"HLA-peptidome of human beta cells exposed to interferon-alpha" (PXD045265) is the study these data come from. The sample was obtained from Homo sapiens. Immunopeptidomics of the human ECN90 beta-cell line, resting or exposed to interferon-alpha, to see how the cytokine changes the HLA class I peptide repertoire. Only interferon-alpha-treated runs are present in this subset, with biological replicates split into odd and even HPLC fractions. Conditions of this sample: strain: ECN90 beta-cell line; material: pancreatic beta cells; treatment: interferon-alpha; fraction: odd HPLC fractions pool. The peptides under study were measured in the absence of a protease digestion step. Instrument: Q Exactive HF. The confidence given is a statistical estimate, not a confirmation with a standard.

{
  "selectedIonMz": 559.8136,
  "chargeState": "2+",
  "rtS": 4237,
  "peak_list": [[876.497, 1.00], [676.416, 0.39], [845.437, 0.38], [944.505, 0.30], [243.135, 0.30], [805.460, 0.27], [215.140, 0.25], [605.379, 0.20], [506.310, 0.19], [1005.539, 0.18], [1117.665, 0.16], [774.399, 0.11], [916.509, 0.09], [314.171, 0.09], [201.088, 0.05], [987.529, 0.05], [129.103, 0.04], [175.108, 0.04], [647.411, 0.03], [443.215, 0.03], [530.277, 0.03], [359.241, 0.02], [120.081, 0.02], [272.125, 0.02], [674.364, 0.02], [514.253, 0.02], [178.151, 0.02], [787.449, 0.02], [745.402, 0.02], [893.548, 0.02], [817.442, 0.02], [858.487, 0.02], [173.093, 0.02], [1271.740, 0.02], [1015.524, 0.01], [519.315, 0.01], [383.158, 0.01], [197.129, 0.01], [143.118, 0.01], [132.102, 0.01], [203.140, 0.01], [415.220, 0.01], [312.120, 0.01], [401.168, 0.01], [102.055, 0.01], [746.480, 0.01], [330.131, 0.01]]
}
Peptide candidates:
* LEAEAVFRAI | 99%
PTMs: none | Elemental formula: C51H83N13O15 | Calculated mass: 1117.6132 Da | Error: -0.5 ppm | Explained intensity: 70% | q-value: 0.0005 | Observed mass: 1117.613 Da | Order taken from the database: none
Matched peaks: y8 at 876.497; y6 at 676.416; b2 at 243.135; y7 at 805.460; a2 at 215.140; y5 at 605.379; y4 at 506.310; y9 at 1005.539; b3 at 314.171; internal EA at 201.088; b9 at 987.529; b4 at 443.215; y3 at 359.241; immonium F at 120.081; internal AEA at 272.125; b5 at 514.253; y7-18 at 787.449; y8-18 at 858.487; internal EA-28 at 173.093; y1 at 132.102; y2 at 203.140; a4 at 415.220; internal EAE-18 at 312.120; internal EAEA at 401.168; immonium E at 102.055; internal EAE at 330.131